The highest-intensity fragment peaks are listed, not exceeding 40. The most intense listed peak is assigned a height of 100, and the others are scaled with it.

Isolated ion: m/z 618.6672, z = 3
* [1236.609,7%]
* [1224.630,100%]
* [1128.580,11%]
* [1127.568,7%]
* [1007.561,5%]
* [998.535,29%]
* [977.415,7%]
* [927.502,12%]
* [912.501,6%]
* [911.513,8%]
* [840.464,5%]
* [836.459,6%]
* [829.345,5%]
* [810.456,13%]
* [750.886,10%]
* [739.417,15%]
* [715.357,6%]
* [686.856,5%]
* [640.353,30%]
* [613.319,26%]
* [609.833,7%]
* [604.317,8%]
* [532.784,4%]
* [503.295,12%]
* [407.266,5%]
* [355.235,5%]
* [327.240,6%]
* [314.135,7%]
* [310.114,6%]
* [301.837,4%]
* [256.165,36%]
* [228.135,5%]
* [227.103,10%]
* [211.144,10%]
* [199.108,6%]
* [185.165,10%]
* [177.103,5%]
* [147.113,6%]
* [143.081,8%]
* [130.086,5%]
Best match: AALVAGFPESTAVHTLNR [0.99]
Mods: none; Calculated mass: 1852.9795 Da; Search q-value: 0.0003; From protein: acetyl-CoA C-acyltransferase (SMACR_03432, A0A8S8ZM99); Organism: Sordaria macrospora; Precursor neutral mass: 1852.980 Da; Order taken from the database: A5-F7, T15-R18
Annotation: {"y4": 503.295, "y5": 640.353, "y6": 739.417, "y7": 810.456, "y8": 911.513, "y9": 998.535, "y10": 1127.568, "y11": 1224.630, "b2": 143.081, "b3": 256.165, "b4": 355.235, "a4": 327.240, "internal-PE-28": 199.108, "internal-PE": 227.103, "internal-LN": 228.135, "internal-PES": 314.135}

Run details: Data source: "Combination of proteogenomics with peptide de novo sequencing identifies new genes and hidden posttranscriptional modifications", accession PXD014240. The origin of the sample is Sordaria macrospora. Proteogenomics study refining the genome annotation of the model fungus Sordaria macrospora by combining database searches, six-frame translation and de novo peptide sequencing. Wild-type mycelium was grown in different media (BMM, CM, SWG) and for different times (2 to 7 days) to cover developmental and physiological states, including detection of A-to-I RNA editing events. Conditions of this sample: strain: R19027 (wild type); genotype: wild type; genome: PRJNA391581; material: mycelium; time: 7 days; medium: BMM liquid medium; method: trypsin digestion, pH 8. Digestion: trypsin.